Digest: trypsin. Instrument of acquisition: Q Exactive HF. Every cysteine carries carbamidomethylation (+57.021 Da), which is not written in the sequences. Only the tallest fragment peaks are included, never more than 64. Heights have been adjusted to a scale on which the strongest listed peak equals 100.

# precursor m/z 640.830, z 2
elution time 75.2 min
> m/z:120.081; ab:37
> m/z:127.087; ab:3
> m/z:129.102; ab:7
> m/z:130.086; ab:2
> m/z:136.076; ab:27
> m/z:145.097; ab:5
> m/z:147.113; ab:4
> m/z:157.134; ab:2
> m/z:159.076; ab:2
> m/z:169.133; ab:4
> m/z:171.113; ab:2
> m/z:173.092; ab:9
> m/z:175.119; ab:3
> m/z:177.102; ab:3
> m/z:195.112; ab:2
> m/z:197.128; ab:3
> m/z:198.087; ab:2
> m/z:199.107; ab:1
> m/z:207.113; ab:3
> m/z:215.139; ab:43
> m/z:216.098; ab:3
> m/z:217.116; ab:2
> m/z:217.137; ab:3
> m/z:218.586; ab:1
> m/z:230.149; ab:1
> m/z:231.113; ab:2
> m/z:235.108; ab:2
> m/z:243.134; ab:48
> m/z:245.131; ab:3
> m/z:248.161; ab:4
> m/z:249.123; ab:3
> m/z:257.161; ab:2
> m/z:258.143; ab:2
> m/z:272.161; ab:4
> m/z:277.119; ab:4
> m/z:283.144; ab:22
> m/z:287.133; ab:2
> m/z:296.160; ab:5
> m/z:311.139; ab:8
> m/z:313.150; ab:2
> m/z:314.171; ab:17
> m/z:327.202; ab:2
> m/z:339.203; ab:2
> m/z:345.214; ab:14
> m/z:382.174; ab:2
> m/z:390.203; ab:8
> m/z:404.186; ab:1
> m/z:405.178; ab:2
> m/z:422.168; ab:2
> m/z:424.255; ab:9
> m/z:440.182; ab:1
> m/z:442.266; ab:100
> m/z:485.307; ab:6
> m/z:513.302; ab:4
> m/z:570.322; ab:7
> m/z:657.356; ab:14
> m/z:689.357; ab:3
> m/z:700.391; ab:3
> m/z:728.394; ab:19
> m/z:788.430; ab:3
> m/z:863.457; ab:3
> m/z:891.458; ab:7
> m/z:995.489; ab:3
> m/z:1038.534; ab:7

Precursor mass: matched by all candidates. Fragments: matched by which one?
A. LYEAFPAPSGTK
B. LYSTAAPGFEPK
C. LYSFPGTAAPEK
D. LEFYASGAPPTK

D; LEFYASGAPPTK. b and y ions matched: 3 for A, 1 for B, 1 for C and 12 for D.

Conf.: very strong, 99%
Peak annotations:
m/z 120.081: Imm-F
m/z 129.102: y1-H2O
m/z 130.086: y1-NH3
m/z 136.076: Imm-Y
m/z 147.113: y1
m/z 159.076: int. AS
m/z 171.113: int. PT-CO
m/z 195.112: int. PP
m/z 198.087: int. ASG-H2O
m/z 199.107: int. PT
m/z 207.113: int. YA-CO
m/z 215.139: a2
m/z 216.098: int. ASG
m/z 230.149: y2-H2O
m/z 235.108: int. YA
m/z 243.134: b2
m/z 248.161: y2
m/z 249.123: int. EF-CO
m/z 277.119: int. EF
m/z 283.144: int. FY-CO
m/z 287.133: int. ASGA
m/z 296.160: int. PPT
m/z 311.139: int. FY
m/z 313.150: int. SGAP
m/z 327.202: y3-H2O
m/z 345.214: y3
m/z 382.174: int. FYA
m/z 390.203: b3
m/z 422.168: int. EFY-H2O
m/z 424.255: y4-H2O
m/z 440.182: int. EFY
m/z 442.266: y4
m/z 513.302: y5
m/z 570.322: y6
m/z 657.356: y7
m/z 728.394: y8
m/z 891.458: y9
m/z 1038.534: y10